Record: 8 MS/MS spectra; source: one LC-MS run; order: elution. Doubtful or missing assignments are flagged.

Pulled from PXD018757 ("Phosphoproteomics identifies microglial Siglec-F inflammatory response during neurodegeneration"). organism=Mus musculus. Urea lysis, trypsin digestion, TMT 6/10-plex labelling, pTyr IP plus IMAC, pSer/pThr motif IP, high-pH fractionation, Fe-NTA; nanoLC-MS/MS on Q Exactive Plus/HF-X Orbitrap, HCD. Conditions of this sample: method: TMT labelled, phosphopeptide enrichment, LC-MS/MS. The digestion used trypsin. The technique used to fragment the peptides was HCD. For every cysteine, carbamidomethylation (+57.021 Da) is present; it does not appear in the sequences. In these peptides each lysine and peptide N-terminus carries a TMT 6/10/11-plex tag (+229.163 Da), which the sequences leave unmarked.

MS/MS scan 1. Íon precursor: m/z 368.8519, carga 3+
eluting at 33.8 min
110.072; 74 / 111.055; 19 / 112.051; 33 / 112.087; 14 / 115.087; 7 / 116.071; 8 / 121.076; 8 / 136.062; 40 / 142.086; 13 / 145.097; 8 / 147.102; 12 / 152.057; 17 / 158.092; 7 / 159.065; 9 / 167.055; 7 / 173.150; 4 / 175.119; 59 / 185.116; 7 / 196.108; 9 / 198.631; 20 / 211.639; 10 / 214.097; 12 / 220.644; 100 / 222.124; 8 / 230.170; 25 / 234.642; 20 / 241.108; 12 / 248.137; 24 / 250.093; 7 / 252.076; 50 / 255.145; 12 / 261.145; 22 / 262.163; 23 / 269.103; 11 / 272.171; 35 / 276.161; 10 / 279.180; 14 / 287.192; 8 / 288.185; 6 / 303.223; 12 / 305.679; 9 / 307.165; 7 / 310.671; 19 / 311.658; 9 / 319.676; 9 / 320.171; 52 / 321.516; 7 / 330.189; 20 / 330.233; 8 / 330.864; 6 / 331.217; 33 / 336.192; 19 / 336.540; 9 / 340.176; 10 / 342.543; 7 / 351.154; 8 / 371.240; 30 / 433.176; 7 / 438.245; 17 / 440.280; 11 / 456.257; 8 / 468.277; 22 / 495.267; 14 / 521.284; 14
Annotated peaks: imm H at 110.072, imm R-NH3 at 112.087, y1-NH3 at 158.092, y1 at 175.119, y3++ at 185.116, tag ion at 230.170, b2++ at 234.642, y2-NH3 at 255.145, y2 at 272.171, b3-H3PO4++ at 276.161, a1 at 303.223, b4-H3PO4++ at 319.676, b1 at 331.217, precursor-H3PO4+++ at 336.192, y4-H2O at 438.245, a2 at 440.280, y4 at 456.257, b2 at 468.277
Call: THT[Phospho]SPPR
ID confidence: 0.75
Also possible: THTS[Phospho]PPR 0.25
Too few site-determining ions to place the modification firmly.
Species: Mus musculus

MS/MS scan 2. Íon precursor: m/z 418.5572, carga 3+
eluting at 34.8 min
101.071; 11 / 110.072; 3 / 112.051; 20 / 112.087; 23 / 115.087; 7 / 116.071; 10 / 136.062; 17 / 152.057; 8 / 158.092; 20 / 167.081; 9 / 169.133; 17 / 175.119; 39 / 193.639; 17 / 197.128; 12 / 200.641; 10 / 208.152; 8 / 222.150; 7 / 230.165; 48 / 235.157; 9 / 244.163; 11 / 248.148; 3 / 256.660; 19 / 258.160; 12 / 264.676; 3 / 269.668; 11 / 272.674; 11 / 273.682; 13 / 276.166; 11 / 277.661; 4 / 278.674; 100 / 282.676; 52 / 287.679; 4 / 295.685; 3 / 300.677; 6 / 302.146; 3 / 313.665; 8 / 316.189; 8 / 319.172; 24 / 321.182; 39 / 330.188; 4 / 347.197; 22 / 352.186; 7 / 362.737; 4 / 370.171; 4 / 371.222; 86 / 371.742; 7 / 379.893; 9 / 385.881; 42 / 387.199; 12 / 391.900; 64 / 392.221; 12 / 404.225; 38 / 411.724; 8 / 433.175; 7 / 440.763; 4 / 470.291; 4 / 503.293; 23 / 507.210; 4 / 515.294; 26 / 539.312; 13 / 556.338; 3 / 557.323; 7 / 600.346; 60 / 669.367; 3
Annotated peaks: imm Q at 101.071, imm R-NH3 at 112.087, y1-NH3 at 158.092, y1 at 175.119, b1++ at 193.639, b2-H2O++ at 235.157, b2++ at 244.163, y2 at 276.166, b3-H3PO4++ at 278.674, y5++ at 300.677, y3-NH3 at 387.199, y3 at 404.225, b6-H3PO4++ at 440.763, b2-NH3 at 470.291, y4 at 503.293, b3-H3PO4 at 556.338, y5 at 600.346, y6-H3PO4 at 669.367
Call: RTS[Phospho]PVQTR
ID confidence: 0.95
PTMs: phosphorylation on S3
Calculated mass: 1252.6492 Da
Precursor mass error: +0.5 ppm
Bonds covered: 7 of 7
Species: Mus musculus
Residues the ladder does not order: none

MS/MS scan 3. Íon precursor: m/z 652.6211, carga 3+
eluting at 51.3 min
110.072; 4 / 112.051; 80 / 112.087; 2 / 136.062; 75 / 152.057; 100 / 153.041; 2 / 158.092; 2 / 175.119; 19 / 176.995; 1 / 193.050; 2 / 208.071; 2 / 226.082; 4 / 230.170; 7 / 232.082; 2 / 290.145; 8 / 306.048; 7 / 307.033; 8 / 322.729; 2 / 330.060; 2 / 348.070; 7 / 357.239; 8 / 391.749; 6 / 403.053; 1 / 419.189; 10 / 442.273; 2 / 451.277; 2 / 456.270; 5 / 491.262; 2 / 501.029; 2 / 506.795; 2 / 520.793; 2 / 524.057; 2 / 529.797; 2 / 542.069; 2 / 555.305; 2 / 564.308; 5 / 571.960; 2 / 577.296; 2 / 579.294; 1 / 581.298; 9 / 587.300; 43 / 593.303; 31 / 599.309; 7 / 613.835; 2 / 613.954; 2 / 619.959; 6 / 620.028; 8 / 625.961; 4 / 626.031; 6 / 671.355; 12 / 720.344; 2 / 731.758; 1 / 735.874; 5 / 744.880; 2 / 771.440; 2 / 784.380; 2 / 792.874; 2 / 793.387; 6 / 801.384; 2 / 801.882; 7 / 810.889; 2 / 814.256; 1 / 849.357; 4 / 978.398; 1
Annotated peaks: imm R-NH3 at 112.087, y1-NH3 at 158.092, y1 at 175.119, tag ion at 230.170, y2 at 290.145, b2++ at 322.729, b3-H3PO4++ at 357.239, y3 at 419.189, precursor-H3PO4+++ at 619.959, b9-H3PO4++ at 720.344, y7 at 849.357, y8 at 978.398
Call: KGS[Phospho]S[Phospho]EESVDEDR
ID confidence: 0.80
Also possible: KGS[Phospho]SEES[Phospho]VDEDR 0.10
Too few site-determining ions to place the modification firmly.
Species: Mus musculus

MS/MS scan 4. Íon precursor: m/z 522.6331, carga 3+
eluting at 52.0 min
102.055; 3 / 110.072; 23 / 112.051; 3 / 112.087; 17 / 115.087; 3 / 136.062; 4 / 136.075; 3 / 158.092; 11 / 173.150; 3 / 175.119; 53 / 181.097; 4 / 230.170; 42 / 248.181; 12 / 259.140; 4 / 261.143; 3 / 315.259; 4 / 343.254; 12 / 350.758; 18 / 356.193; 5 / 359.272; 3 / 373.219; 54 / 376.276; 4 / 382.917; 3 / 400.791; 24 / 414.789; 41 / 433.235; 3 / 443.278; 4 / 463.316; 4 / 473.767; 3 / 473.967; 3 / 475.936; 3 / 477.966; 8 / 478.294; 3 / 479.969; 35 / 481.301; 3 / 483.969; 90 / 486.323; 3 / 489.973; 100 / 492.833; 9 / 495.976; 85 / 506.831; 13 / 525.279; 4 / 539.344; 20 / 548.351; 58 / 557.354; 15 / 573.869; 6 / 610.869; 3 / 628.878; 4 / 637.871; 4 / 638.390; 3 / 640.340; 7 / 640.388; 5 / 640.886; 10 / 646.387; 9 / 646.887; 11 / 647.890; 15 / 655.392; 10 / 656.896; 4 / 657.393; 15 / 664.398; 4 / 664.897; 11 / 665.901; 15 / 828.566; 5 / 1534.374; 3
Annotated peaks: imm R-NH3 at 112.087, y1-NH3 at 158.092, y1 at 175.119, tag ion at 230.170, y2-NH3 at 259.140, a1 at 315.259, b1 at 343.254, b2++ at 350.758, y3-NH3 at 356.193, y3 at 373.219, b3++ at 414.789, b4++ at 463.316, KQ internal at 486.323, precursor-H3PO4+++ at 489.973, b5++ at 506.831, b6-H3PO4++ at 548.351, y6-H3PO4 at 640.340, b3 at 828.566
Call: LKQPST[Phospho]PTR
ID confidence: 0.95
PTMs: phosphorylation on T6
Calculated mass: 1564.8744 Da
Precursor mass error: +2.0 ppm
Bonds covered: 7 of 8
Species: Mus musculus
Residues the ladder does not order: P7-T8

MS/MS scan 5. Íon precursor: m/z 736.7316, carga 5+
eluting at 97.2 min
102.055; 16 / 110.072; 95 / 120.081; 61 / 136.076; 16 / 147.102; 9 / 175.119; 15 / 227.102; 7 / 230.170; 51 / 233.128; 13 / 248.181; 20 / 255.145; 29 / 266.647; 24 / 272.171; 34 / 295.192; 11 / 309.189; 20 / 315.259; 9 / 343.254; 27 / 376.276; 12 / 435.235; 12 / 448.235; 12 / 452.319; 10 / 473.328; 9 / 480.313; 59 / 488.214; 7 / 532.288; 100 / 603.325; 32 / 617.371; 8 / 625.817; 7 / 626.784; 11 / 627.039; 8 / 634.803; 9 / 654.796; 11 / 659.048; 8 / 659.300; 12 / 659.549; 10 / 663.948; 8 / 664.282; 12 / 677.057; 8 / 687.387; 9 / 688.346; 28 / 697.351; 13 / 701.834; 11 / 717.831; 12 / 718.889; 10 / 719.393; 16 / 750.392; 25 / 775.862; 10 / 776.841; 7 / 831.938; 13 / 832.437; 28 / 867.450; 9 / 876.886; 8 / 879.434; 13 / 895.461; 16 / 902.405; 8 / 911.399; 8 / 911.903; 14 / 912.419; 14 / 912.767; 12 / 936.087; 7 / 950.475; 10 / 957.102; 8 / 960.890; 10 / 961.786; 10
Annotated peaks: imm E at 102.055, imm H at 110.072, imm F at 120.081, imm Y at 136.076, y1 at 175.119, PE internal at 227.102, tag ion at 230.170, y2-NH3 at 255.145, y4++ at 266.647, y2 at 272.171, b3++ at 309.189, a1 at 315.259, b1 at 343.254, y3 at 435.235, b5++ at 448.235, a2 at 452.319, b2 at 480.313, b9+++ at 488.214, y4 at 532.288, y5 at 603.325, b3 at 617.371, EKEA internal at 687.387, y10++ at 718.889, y10++ 13C at 719.393, y6 at 750.392, b11-H3PO4++ at 775.862, y12++ at 831.938, b13-H3PO4++ at 876.886, y7 at 879.434, b5 at 895.461, y8 at 950.475
Call: LHHYDERS[Phospho]DGESDS[Phospho]PEKEAEFAPYPR
ID confidence: 0.85
Also possible: LHHYDERSDGES[Phospho]DS[Phospho]PEKEAEFAPYPR 0.05; LHHYDERS[Phospho]DGES[Phospho]DSPEKEAEFAPYPR 0.05
Too few site-determining ions to place the modification firmly.
PTMs: phosphorylation on S8 and phosphorylation on S14
Calculated mass: 3678.6071 Da
Precursor mass error: +3.9 ppm
Bonds covered: 15 of 25
Species: Mus musculus
Residues the ladder does not order: Y4-D5, E6-D9, G10-S14, P15-E16, K17-E18

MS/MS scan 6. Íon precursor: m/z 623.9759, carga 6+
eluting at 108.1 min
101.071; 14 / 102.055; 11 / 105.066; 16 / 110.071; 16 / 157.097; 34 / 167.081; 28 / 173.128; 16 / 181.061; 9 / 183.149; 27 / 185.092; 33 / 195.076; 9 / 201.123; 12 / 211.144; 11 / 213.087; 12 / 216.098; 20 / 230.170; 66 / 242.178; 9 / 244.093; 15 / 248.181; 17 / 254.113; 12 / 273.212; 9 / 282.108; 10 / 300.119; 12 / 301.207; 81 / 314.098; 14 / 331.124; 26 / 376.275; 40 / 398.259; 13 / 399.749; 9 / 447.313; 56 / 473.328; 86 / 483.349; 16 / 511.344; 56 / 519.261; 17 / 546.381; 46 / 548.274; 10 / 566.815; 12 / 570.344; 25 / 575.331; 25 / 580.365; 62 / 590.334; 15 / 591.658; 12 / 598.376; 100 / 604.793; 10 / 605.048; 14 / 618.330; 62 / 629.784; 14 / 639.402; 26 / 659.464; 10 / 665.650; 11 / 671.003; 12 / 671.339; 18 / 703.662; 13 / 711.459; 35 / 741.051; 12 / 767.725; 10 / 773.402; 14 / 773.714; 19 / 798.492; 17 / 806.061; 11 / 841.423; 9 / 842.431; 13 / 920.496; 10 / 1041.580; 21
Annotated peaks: imm Q at 101.071, tag ion at 230.170, a1 at 273.212, DPS-H2O internal at 282.108, DPS internal at 300.119, b1 at 301.207, SQD internal at 331.124, y1 at 376.275, b2 at 398.259, y2 at 473.328, a3 at 483.349, b3 at 511.344, y7-H3PO4++ at 566.815, b4-H2O at 580.365, b4 at 598.376, y4-H3PO4 at 639.402, b5 at 711.459, b6 at 798.492, b8 at 1041.580
Call: APISLSQDPSPPLNGSTTSCGPDRRT[Phospho]PS[Phospho]PK
ID confidence: 0.55
Also possible: APISLSQDPS[Phospho]PPLNGSTTSCGPDRRTPS[Phospho]PK 0.20
Too few site-determining ions to place the modification firmly.

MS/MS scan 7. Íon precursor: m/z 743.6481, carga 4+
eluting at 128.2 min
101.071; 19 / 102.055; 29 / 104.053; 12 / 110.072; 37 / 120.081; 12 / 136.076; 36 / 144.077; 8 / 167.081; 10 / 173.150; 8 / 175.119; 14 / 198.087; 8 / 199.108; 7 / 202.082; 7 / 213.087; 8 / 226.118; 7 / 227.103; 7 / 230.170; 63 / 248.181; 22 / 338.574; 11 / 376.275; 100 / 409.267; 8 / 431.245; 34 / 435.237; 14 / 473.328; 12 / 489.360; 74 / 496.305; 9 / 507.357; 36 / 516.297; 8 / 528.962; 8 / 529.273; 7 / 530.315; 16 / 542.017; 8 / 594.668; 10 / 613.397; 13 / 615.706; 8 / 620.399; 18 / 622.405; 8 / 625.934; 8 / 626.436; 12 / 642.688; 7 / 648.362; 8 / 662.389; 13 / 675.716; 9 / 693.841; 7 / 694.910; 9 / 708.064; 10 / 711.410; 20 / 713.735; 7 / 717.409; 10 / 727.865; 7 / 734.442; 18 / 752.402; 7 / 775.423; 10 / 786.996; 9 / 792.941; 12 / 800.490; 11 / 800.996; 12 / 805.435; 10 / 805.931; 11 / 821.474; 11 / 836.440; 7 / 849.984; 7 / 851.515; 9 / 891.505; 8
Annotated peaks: imm Q at 101.071, imm M at 104.053, imm F at 120.081, tag ion at 230.170, y1 at 376.275, y2 at 489.360, b3-H3PO4++ at 507.357, b7+++ at 528.962, b5-H3PO4++ at 613.397, y3 at 620.399, b5++ at 662.389, y4 at 734.442, b7++ at 792.941, b8-H3PO4++ at 800.490, b8-H3PO4++ 13C at 800.996, y5 at 821.474
Call: KKS[Phospho]PDFNLT[Phospho]GSQSNMLK
ID confidence: 0.55
Also possible: KKS[Phospho]PDFNLTGS[Phospho]QSNMLK 0.40
Too few site-determining ions to place the modification firmly.
Species: Mus musculus

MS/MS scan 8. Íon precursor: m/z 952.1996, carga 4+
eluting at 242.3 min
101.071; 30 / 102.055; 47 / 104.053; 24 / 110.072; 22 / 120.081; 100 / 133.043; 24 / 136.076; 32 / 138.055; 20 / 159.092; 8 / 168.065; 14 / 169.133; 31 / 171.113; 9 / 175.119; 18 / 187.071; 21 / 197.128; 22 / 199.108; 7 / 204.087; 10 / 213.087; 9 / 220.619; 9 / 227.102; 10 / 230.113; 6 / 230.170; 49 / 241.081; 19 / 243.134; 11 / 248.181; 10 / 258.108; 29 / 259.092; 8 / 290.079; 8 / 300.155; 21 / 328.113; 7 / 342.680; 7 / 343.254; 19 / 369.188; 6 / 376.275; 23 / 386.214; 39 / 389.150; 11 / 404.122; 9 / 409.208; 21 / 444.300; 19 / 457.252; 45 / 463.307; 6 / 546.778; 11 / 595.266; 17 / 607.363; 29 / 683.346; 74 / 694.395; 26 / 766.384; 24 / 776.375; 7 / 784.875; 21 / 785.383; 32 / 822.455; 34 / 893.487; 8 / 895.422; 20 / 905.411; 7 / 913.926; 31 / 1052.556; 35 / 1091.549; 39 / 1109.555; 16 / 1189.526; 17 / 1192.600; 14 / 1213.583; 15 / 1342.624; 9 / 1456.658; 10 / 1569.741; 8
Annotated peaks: imm Q at 101.071, imm E at 102.055, imm M at 104.053, imm F at 120.081, imm C(cam) at 133.043, imm Y at 136.076, PV-CO internal at 169.133, LG internal at 171.113, y1 at 175.119, GE internal at 187.071, PV internal at 197.128, TP internal at 199.108, PE internal at 227.102, QE-CO internal at 230.113, tag ion at 230.170, EL internal at 243.134, QE internal at 258.108, CE internal at 290.079, LGE internal at 300.155, b1 at 343.254, y3-NH3 at 369.188, y3 at 386.214, QEM internal at 389.150, CEN internal at 404.122, b2 at 444.300, y4 at 457.252, y10++ at 595.266, b3 at 607.363, y6 at 683.346, b4 at 694.395, y7-H3PO4 at 766.384, b5 at 822.455, y8-H3PO4 at 895.422, y10-H3PO4 at 1091.549, y10 at 1189.526, y11-H3PO4 at 1192.600
Call: LTYSQETCENLQEMLGELFTPVET[Phospho]PEAPNR
ID confidence: 0.90
PTMs: phosphorylation on T24
Calculated mass: 3804.7467 Da
Precursor mass error: +5.9 ppm
Bonds covered: 10 of 29
Species: Mus musculus
Residues the ladder does not order: E6-T20, P21-T24, P25-E26, P28-N29